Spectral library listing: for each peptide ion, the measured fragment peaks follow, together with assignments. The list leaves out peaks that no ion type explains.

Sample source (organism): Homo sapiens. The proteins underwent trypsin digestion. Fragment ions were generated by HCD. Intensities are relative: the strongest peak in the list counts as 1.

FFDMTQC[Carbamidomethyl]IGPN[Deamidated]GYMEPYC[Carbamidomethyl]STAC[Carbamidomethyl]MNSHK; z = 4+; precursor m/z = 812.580
101.072 0.08 (immonium Q)
104.054 0.08 (immonium M)
110.072 0.09 (immonium H)
120.082 1.00 (immonium F)
127.087 0.16 (internal GP-CO)
129.103 0.05 (y1-H2O)
130.087 0.05 (y1-NH3)
133.044 0.47 (immonium C(cam))
136.076 0.29 (immonium Y)
147.113 0.10 (y1)
155.082 0.09 (internal GP)
212.104 0.06 (internal TQ-H2O)
213.088 0.07 (internal PN[Deamidated])
230.114 0.09 (internal TQ)
233.130 0.10 (internal PY-CO)
246.128 0.14 (internal C[Carbamidomethyl]I-CO)
261.091 0.08 (internal ME)
261.124 0.06 (internal PY)
267.150 0.32 (a2)
270.109 0.12 (internal GPN[Deamidated])
274.123 0.05 (internal C[Carbamidomethyl]I)
284.172 0.08 (y2)
295.145 0.16 (b2)
327.131 0.06 (internal GPN[Deamidated]G)
371.205 0.08 (y3)
388.664 0.05 (y6²⁺)
390.145 0.07 (internal TQC[Carbamidomethyl])
410.173 0.44 (b3)
421.155 0.11 (internal PYC[Carbamidomethyl])
433.173 0.05 (internal PN[Deamidated]GY)
476.183 0.05 (internal DMTQ)
485.248 0.11 (y4)
541.214 0.08 (b4)
564.215 0.08 (internal PN[Deamidated]GYM)
598.239 0.11 (y10²⁺)
616.290 0.17 (y5)
624.251 0.09 (b5-H2O)
642.262 0.12 (b5)
693.258 0.41 (internal PN[Deamidated]GYME)
716.618 0.16 (y18³⁺)
728.297 0.57 (y12²⁺)
735.625 0.09 (y19³⁺)
752.310 0.09 (b6-H2O)
770.321 0.14 (b6)
776.321 0.43 (y6)
783.814 0.11 (y13-H2O²⁺)
792.819 0.08 (y13²⁺)
847.358 0.31 (y7)
858.340 0.09 (y14²⁺)
912.342 0.09 (b7-H2O)
930.353 0.27 (b7)
939.871 0.08 (y15²⁺)
948.407 0.17 (y8)
968.382 0.11 (y16²⁺)
1025.896 0.20 (y17²⁺)
1035.439 0.33 (y9)
1043.436 0.05 (b8)
1065.418 0.07 (y18-H2O²⁺)
1074.423 0.40 (y18²⁺)
1093.928 0.07 (y19-H2O²⁺)
1102.933 0.46 (y19²⁺)
1195.470 0.19 (y10)
1455.587 0.41 (y12)
Assignment confidence: secure, 99%

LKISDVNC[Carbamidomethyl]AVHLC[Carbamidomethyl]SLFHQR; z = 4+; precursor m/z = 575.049
169.133 0.12 (b3-H2O²⁺)
175.118 0.43 (y1)
242.186 0.58 (b2)
298.140 0.09 (internal ISD-H2O)
303.175 0.10 (y2)
316.151 0.27 (internal ISD)
355.271 0.14 (b3)
399.869 0.11 (y9³⁺)
440.242 0.46 (y3)
509.915 0.08 (y12³⁺)
530.774 0.12 (y8²⁺)
546.778 0.32 (y18⁴⁺)
587.302 0.38 (y4)
599.300 0.48 (y9²⁺)
648.836 0.22 (y10²⁺)
684.352 0.34 (y11²⁺)
685.995 0.12 (y17³⁺)
728.707 0.12 (y18³⁺)
764.370 0.55 (y12²⁺)
787.418 0.10 (y6)
821.388 0.92 (y13²⁺)
870.922 0.15 (y14²⁺)
928.440 0.55 (y15²⁺)
947.446 0.34 (y7)
963.451 0.12 (y16-NH3²⁺)
971.955 1.00 (y16²⁺)
1060.531 0.35 (y8)
1197.593 0.31 (y9)
1296.641 0.08 (y10)
Assignment confidence: secure, 99%

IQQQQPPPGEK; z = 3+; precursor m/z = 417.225
129.103 0.25 (y1-H2O)
130.086 0.10 (y1-NH3)
147.113 0.22 (y1)
225.123 0.06 (b2-NH3)
242.151 0.36 (b2)
276.156 0.11 (y2)
284.125 0.13 (internal PGE)
312.672 0.27 (y6²⁺)
333.177 0.11 (y3)
353.183 0.16 (b3-NH3)
370.210 0.27 (b3)
381.177 0.08 (internal PPGE)
385.183 0.07 (internal QQQ)
412.222 0.07 (y4-H2O)
430.231 0.76 (y4)
478.228 0.03 (internal PPPGE)
481.242 0.10 (b4-NH3)
498.269 0.22 (b4)
509.274 0.14 (y5-H2O)
527.284 1.00 (y5)
606.327 0.07 (y6-H2O)
624.337 1.00 (y6)
626.331 0.10 (b5)
735.373 0.08 (y7-NH3)
Assignment confidence: secure, 99%

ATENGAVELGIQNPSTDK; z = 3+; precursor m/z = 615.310
129.103 0.18 (y1-H2O)
130.087 0.05 (y1-NH3)
143.119 0.18 (internal AV-CO)
145.098 0.10 (a2)
147.114 0.10 (y1)
155.082 0.07 (b2-H2O)
171.114 0.11 (internal AV)
173.093 0.12 (b2)
201.125 0.04 (internal VE-CO)
212.104 0.05 (internal NP)
229.119 0.09 (internal VE)
242.151 0.06 (internal IQ)
243.111 0.18 (internal QN)
262.142 0.10 (y2)
274.141 0.10 (y5²⁺)
284.127 0.06 (b3-H2O)
299.173 0.06 (internal GIQ)
300.157 0.04 (internal AVE)
342.179 0.04 (internal NGAV)
363.189 0.13 (y3)
386.188 0.13 (y7-H2O²⁺)
386.683 0.08 (y7-NH3²⁺)
395.191 0.05 (y7²⁺)
401.168 0.12 (internal PSTD)
443.225 0.05 (y8-NH3²⁺)
450.222 0.11 (y4)
451.734 0.04 (y8²⁺)
455.190 0.06 (b5-H2O)
456.177 0.06 (b5-NH3)
473.199 0.06 (b5)
526.230 0.11 (b6-H2O)
527.212 0.11 (b6-NH3)
529.266 0.09 (y5-H2O)
536.786 0.04 (y10²⁺)
544.238 0.10 (b6)
547.276 1.00 (y5)
625.298 0.14 (b7-H2O)
626.284 0.14 (b7-NH3)
643.310 0.17 (b7)
644.296 0.12 (y6-NH3)
661.319 0.72 (y6)
754.339 0.18 (b8-H2O)
755.330 0.16 (b8-NH3)
771.366 0.18 (y7-H2O)
772.352 0.81 (b8)
789.378 0.64 (y7)
867.425 0.04 (b9-H2O)
902.462 0.18 (y8)
924.449 0.16 (b10-H2O)
942.459 0.26 (b10)
959.485 0.69 (y9)
1055.548 0.04 (b11)
1072.570 0.15 (y10)
1201.618 0.06 (y11)
Assignment confidence: secure, 99%

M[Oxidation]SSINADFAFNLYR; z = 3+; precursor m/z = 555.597
120.081 1.00 (immonium F)
136.076 0.05 (immonium Y)
158.093 0.04 (y1-NH3)
171.076 0.02 (b2-CH4SO)
173.128 0.02 (internal SI-CO)
175.119 0.17 (y1)
183.113 0.01 (internal SI-H2O)
186.087 0.03 (internal NA)
187.071 0.04 (internal AD)
191.118 0.09 (internal FA-CO)
200.139 0.02 (internal IN-CO)
201.123 0.02 (internal SI)
207.079 0.02 (a2)
217.064 0.03 (b2-H2O)
219.113 0.04 (internal FA)
228.134 0.02 (internal IN)
235.074 0.14 (b2)
235.107 0.06 (internal DF-CO)
262.118 0.08 (internal FN)
263.101 0.02 (internal DF)
301.113 0.02 (internal NAD)
304.096 0.06 (b3-H2O)
321.156 0.06 (y2-NH3)
322.106 0.04 (b3)
333.155 0.02 (internal AFN)
334.139 0.02 (internal ADF)
338.182 0.16 (y2)
375.202 0.03 (internal FNL)
391.195 0.02 (internal NLY)
407.196 0.02 (a4)
414.195 0.01 (internal INAD)
417.180 0.10 (b4-H2O)
434.238 0.03 (y3-NH3)
435.190 0.05 (b4)
451.266 0.17 (y3)
548.278 0.10 (y4-NH3)
549.232 0.08 (b5)
565.309 0.38 (y4)
602.260 0.02 (b6-H2O)
603.247 0.02 (b6-NH3)
620.269 0.04 (b6)
695.350 0.06 (y5-NH3)
712.377 0.48 (y5)
717.284 0.02 (b7-H2O)
718.270 0.02 (b7-NH3)
735.297 0.15 (b7)
766.384 0.02 (y6-NH3)
783.415 0.20 (y6)
930.484 0.05 (y7)
953.408 0.01 (b9)
Assignment confidence: secure, 99%